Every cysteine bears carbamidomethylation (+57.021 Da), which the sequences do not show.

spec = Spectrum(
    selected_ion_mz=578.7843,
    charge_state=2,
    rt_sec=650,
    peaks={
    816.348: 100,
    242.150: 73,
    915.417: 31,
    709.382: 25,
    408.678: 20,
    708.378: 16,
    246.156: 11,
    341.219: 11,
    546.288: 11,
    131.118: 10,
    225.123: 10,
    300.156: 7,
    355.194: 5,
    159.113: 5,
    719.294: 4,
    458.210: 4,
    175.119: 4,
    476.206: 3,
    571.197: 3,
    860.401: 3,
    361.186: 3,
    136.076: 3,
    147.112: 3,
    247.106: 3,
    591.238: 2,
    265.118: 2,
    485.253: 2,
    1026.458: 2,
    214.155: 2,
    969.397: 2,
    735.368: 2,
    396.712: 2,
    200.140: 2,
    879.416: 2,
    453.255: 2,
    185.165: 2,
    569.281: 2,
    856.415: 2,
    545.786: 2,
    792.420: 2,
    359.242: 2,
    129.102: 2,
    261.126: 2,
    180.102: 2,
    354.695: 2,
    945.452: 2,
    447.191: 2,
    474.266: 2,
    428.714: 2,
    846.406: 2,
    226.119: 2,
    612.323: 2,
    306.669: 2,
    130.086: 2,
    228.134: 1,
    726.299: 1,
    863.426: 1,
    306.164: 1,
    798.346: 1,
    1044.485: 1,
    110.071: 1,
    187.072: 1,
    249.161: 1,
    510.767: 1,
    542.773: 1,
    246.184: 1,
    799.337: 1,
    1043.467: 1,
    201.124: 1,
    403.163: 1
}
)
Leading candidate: IQVPQDDDAR (confidence 0.99)
PTMs: none; Chemical formula: C47H77N15O19; Calculated monoisotopic mass: 1155.5520 Da; Precursor error: +1.8 ppm; Explained intensity: 66%; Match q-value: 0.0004; Termini: one end was not made by the enzyme
Ions assigned:
175.119 → y1
246.156 → y2
361.186 → y3
476.206 → y4
591.238 → y5
719.294 → y6
816.348 → y7
408.678 → y7++
915.417 → y8
458.210 → y8++
1043.467 → y9
242.150 → b2
341.219 → b3
798.346 → y7-H2O
1026.458 → y9-NH3
225.123 → b2-NH3
214.155 → a2
187.072 → internal DA
200.140 → internal QV-CO
226.119 → internal PQ
228.134 → internal QV
571.197 → internal PQDDD

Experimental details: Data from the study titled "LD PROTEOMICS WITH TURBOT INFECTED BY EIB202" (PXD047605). The specimen is from Scophthalmus maximus. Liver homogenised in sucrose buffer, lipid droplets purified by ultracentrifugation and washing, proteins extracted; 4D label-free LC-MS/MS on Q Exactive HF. Recorded for this sample: material: liver lipid droplets; time: 48 hours post-injection; treatment: PBS injection (control). The protease here was trypsin. Spectra were acquired by HCD fragmentation; the instrument was Q Exactive HF.